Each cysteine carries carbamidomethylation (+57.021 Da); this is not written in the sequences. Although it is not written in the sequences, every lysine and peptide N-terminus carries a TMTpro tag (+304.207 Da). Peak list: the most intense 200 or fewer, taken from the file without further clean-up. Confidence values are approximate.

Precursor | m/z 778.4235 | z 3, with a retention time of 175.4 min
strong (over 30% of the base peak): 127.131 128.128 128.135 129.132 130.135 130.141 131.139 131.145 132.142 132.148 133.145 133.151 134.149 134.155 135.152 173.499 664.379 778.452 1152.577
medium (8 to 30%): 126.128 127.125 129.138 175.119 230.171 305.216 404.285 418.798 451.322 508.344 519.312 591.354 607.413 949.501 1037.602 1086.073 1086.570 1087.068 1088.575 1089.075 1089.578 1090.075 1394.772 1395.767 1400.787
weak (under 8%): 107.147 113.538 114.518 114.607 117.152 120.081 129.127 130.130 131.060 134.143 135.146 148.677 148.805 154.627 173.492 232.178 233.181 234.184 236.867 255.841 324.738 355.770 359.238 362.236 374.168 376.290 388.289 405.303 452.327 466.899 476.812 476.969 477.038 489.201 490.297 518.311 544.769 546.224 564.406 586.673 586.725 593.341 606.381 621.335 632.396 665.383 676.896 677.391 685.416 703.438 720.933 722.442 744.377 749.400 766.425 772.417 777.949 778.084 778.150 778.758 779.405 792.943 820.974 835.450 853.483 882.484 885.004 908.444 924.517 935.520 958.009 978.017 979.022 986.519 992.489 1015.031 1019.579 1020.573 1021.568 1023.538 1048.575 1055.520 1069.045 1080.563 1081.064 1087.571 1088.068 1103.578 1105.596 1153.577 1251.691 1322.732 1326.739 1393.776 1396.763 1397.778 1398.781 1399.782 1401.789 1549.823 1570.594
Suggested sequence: GQMQKPFEDASFALR
Conf.: confident
Other candidates: nothing close
Mods: only the fixed ones
Explained intensity: 58%
Backbone bonds with an ion: 12 of 14
Source protein: Peptidyl-prolyl cis-trans isomerase NIMA-interacting 1 (Pin1, Q9QUR7)
Protein positions: 130-144
Species: Mus musculus
Measured neutral mass: 2332.249 Da
What each peak is:
reporter	135.152
reporter	133.145
reporter	133.151
reporter	132.142
reporter	131.139
reporter	128.128
reporter	131.145
reporter	128.135
reporter	134.149
reporter	130.141
reporter	134.155
reporter	132.148
y10	1152.577
reporter	127.131
reporter	130.135
reporter	129.132
y6	664.379
reporter	127.125
reporter	126.128
reporter	129.138
cleaved tag	305.216
b5^2	591.354
y1	175.119
y10 isotope	1153.577
b2	490.297
b4	749.400
b13-NH3^2	1015.031
y9	1055.520
b9^2	835.450
y11^2	792.943
b3	621.335
y6 isotope	665.383
int. PFED	489.201
b1	362.236
reporter	135.146
b13^2	1023.538
y14^2	986.519
y14-NH3^2	978.017
y5	593.341
imm F	120.081
y8	908.444
reporter	129.127
prec-H2O^3	772.417
reporter	134.143
reporter	130.130
y3	359.238

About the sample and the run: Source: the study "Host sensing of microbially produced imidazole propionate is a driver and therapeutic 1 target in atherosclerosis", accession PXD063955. Sampled organism(s): Mus musculus. Proteins were proteolysed with trypsin. Data were collected with HCD fragmentation on Orbitrap Fusion.